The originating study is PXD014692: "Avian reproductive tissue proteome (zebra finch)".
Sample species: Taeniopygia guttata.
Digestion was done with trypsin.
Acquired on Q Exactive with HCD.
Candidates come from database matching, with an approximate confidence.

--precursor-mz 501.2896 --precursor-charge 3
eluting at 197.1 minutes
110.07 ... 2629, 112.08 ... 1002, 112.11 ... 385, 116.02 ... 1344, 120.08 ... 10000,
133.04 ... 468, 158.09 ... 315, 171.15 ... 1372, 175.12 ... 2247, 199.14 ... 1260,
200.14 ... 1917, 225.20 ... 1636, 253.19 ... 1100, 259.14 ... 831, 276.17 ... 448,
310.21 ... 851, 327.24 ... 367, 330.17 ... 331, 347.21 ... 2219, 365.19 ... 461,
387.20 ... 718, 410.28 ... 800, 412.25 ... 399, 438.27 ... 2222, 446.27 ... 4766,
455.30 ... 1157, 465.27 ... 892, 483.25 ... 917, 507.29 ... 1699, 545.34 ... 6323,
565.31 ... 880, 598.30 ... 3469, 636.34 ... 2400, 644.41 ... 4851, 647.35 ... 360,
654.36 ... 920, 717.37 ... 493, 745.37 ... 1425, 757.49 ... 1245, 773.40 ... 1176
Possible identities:
* [Delta:H(2)C(2)]-LLGQC[Carbamidomethyl]FLVVVATR (0.90)
PTMs: an acetaldehyde adduct on the N-terminus and carbamidomethylation on C5 | Mass error: -1.1 ppm | Bonds covered: 11 of 12
Fragment matches: y(1) (175.12) | y(2) (276.17) | y(3) (347.21) | y(4) (446.27) | y(5) (545.34) | y(6) (644.41) | y(7) (757.49) | b(2) (253.19) | b(3) (310.21) | b(4) (438.27) | b(5) (598.30) | b(6) (745.37) | y(1)-NH3 (158.09) | y(2)-NH3 (259.14) | y(3)-NH3 (330.17) | a(1) (112.11) | a(2) (225.20) | a(4) (410.28) | a(6) (717.37) | internal-VV-CO (171.15) | internal-VV (199.14) | immonium F (120.08) | immonium C(cam) (133.04)